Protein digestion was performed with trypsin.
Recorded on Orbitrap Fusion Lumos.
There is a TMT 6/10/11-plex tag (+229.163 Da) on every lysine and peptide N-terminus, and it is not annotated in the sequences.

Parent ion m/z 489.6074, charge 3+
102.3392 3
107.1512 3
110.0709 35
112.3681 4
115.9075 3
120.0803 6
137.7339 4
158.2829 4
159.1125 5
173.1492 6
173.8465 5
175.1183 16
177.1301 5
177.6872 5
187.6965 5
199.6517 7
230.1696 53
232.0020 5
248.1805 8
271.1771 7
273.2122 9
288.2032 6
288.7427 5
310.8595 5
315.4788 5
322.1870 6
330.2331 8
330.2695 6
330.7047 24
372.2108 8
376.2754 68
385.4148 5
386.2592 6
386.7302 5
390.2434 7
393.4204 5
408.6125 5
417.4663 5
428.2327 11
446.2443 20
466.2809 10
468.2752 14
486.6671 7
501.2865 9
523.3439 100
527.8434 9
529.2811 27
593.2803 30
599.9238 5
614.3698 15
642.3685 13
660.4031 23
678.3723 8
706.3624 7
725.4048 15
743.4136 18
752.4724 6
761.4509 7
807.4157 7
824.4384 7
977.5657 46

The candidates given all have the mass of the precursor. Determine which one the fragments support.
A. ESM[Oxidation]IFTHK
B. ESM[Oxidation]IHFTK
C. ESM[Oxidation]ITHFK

ESM[Oxidation]ITHFK, option C.

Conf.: near certain, 99%
Assigned peaks:
  110.0709 Imm-H
  120.0803 Imm-F
  230.1696 whole tag
  330.7047 y3++
  376.2754 y1
  428.2327 b2-H2O
  446.2443 b2
  468.2752 p-CH4SO+++
  523.3439 y2
  529.2811 b3-CH4SO
  593.2803 b3
  642.3685 b4-CH4SO
  660.4031 y3
  678.3723 a4
  706.3624 b4
  743.4136 b5-CH4SO
  761.4509 y4
  807.4157 b5